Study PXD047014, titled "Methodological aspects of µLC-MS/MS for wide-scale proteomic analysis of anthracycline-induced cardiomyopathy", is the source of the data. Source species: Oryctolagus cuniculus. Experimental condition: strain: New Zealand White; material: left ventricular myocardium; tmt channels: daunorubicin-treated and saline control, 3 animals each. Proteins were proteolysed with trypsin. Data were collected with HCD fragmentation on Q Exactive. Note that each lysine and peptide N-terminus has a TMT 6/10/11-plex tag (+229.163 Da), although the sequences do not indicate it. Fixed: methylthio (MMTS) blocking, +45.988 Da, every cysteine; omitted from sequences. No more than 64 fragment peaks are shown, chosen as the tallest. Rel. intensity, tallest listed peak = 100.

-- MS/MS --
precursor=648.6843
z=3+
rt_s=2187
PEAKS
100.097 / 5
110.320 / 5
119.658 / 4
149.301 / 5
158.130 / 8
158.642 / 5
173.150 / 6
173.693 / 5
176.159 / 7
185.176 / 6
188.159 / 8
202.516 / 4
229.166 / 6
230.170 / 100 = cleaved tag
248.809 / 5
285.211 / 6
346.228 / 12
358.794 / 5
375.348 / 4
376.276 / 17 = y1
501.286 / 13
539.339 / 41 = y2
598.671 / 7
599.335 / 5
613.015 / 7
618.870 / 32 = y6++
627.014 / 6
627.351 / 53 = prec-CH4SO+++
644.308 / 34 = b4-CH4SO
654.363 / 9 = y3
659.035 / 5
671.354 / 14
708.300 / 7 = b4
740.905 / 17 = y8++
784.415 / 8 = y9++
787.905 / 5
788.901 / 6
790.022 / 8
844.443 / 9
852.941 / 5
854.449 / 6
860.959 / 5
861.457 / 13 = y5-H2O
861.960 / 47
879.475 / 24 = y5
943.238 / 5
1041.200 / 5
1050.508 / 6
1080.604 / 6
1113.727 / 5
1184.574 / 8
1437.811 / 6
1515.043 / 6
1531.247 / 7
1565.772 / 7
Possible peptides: {"M[Oxidation]SEDKPQDYK": "99%"}
Theoretical neutral mass: 1943.0279 Da | Precursor mass error: +1.6 ppm | Neutral mass: 1943.031 Da | Order taken from the database: E3-D4, P6-Q7